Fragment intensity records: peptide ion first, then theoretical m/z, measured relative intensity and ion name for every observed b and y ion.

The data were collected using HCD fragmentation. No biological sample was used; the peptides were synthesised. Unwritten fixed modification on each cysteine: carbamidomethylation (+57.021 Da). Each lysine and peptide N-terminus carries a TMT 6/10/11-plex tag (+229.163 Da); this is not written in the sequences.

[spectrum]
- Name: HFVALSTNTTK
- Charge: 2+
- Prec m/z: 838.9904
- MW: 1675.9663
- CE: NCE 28
#mz;INTENSITY;annotation
367.229;9999;b1
514.298;7001;b2
613.366;7001;b3
1064.615;6899;y8
880.494;6601;y6
1310.752;5497;y10
684.403;5297;b4
797.487;5297;b5
1163.683;4199;y9
993.578;3501;y7
376.276;3100;y1
793.462;2500;y5
884.519;1899;b6
692.414;1700;y4
477.323;1500;y2
578.371;1300;y3
1301.705;800;b10
1099.610;700;b8
985.567;400;b7
1200.657;400;b9

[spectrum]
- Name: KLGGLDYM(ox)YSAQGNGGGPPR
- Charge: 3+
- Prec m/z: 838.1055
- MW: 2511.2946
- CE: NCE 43
#mz;INTENSITY;annotation
521.837;9999;b6^2+
603.368;1800;b7^2+
711.353;1600;y8
1042.666;1300;b6
175.119;1200;y1
407.781;1100;b4^2+
997.481;1100;y11
587.428;1000;b1
910.449;1000;y10
540.289;700;y6
1160.544;700;y12
369.224;600;y3
294.218;500;b1^2+
379.270;500;b3^2+
464.323;500;b5^2+
839.412;500;y9
350.760;400;b2^2+
483.267;400;y5
426.246;300;y4
654.332;300;y7
700.512;300;b2
814.555;300;b4
272.172;200;y2
676.886;200;b8^2+
757.534;200;b3
927.639;200;b5
1205.729;200;b7

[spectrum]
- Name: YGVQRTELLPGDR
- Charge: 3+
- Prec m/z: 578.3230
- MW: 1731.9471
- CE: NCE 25
#mz;INTENSITY;annotation
175.119;9999;y1
779.925;7367;b12^2+
532.290;3156;b7^2+
645.374;2632;b9^2+
417.245;1578;b5^2+
444.220;1578;y4
670.388;1053;y6
557.304;526;y5
588.832;526;b8^2+
670.868;526;y12^2+

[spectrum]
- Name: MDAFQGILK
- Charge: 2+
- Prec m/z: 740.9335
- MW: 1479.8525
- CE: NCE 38
#mz;INTENSITY;annotation
476.238;9999;b2
376.276;7597;y1
489.360;5097;y2
547.275;3798;b3
659.465;3701;y4
361.211;3000;b1
879.423;3000;b6
694.343;2600;b4
822.402;2300;b5
992.507;2099;b7
1005.629;1700;y7
787.524;1400;y5
1105.591;1100;b8
934.592;1000;y6
602.444;900;y3
1120.656;900;y8

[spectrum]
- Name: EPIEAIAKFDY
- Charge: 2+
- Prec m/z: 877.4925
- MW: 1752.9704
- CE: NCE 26
#mz;INTENSITY;annotation
786.956;9999;b10^2+
359.213;6699;b1
1395.772;5898;y10
698.392;1999;b4
655.908;1800;b8^2+
729.442;1700;b9^2+
872.472;1700;y5
1056.593;1400;y7
882.513;1200;b6
769.429;900;b5
801.434;900;y4
985.556;800;y6
1185.635;700;y8
953.551;600;b7
569.350;500;b3
456.266;200;b2
1298.719;200;y9